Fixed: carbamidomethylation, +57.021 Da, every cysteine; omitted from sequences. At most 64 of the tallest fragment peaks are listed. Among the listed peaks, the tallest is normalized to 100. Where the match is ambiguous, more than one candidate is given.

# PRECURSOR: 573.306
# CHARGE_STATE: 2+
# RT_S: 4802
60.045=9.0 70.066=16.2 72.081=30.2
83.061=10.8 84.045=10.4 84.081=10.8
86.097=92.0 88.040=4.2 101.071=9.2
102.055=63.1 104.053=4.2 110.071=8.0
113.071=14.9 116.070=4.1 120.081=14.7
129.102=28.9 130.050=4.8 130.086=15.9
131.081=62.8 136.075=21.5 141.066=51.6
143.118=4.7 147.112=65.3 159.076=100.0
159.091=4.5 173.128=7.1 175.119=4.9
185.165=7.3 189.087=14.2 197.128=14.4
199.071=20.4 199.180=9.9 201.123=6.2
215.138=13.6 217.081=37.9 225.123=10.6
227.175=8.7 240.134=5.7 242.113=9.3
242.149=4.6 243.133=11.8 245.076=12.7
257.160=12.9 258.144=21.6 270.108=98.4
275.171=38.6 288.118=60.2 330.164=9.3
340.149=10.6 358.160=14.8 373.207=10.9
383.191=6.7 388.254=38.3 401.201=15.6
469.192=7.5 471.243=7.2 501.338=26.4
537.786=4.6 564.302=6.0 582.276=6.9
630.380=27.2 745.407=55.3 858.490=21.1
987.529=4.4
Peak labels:
mz,ion
147.112,y1
275.171,y2
388.254,y3
501.338,y4
630.380,y5
745.407,y6
373.207,y6++
858.490,y7
987.529,y8
537.786,y9++
159.076,b2
288.118,b3
401.201,b4
129.102,y1-H2O
130.086,y1-NH3
257.160,y2-H2O
258.144,y2-NH3
141.066,b2-H2O
270.108,b3-H2O
383.191,b4-H2O
131.081,a2
564.302,precursor-H2O++
189.087,int. SE-CO
199.071,int. SE-H2O
199.180,int. LL-CO
215.138,int. EL-CO
217.081,int. SE
225.123,int. EL-H2O
227.175,int. LL
242.149,int. LQ
243.133,int. EL
245.076,int. DE
330.164,int. SEL
340.149,int. ELD-H2O
358.160,int. ELD
471.243,int. LDEL
60.045,S immonium
84.045,E-H2O immonium
84.081,K-NH3 immonium
86.097,L/I immonium
88.040,D immonium
101.071,Q immonium
102.055,E immonium
ID: ASELDELLQK (confidence 99%)
Modified residues: none
Formula: C49H84N12O19
Monoisotopic mass: 1144.5976 Da
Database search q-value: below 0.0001
Protein match: Proteasome subunit alpha type (CNAG_05792, J9VRS2)
Protein positions: 248-257

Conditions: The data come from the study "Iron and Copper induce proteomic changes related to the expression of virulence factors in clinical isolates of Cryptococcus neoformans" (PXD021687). Sample species: Cryptococcus neoformans VNI. Sample details: strain: clinical isolate 2807 (VNI); material: cytoplasmic protein extract of yeast cells; medium: minimal medium. The digestion used trypsin. Mass spectrometer: Q Exactive HF.